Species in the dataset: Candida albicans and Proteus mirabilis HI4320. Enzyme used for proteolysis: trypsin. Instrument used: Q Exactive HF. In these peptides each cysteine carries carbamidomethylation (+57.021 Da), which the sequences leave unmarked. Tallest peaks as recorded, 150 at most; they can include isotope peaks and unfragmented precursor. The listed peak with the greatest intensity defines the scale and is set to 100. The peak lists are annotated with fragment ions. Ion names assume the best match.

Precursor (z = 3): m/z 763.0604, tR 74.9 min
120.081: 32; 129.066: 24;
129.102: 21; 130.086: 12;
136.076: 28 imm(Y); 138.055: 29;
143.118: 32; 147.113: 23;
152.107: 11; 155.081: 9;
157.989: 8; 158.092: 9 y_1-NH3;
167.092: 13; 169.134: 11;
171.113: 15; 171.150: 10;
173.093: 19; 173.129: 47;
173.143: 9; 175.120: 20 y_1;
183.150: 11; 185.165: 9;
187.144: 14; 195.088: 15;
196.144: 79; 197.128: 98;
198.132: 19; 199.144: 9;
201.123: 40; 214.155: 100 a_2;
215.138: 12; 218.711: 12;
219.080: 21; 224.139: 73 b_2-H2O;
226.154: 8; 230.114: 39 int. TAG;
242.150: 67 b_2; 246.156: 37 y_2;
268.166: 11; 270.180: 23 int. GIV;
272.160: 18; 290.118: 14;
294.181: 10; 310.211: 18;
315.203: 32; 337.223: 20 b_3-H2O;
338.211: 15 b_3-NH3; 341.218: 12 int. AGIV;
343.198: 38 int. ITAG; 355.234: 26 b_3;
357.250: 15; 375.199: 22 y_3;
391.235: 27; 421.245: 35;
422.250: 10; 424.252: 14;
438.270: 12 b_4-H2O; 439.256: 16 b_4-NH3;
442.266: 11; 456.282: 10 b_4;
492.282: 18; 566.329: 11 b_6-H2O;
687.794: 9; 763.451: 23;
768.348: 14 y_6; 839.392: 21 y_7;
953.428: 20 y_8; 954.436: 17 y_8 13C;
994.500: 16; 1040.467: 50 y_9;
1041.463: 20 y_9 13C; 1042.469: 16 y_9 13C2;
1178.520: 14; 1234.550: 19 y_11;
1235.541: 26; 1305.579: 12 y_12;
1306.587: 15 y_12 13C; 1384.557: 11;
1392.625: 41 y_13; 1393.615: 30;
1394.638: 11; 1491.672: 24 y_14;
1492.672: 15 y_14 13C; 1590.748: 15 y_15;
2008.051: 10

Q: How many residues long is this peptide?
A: 22 residues in total.

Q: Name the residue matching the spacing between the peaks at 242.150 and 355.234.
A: The interval measures 113.084 and matches leucine or isoleucine (L/I), residue mass 113.084.

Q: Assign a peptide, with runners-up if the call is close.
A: QLITAGIVVSAGHSNATYEEAR, probability 99%
Likely interfering peptide: AM(ox)ASGVSACLATPFK/2 at m/z 763.87, with 147.113 -> y_1; 219.080 -> b_2; 290.118 -> b_3; 294.181 -> y_2; 391.235 -> y_3; 492.282 -> y_4; 994.500 -> y_9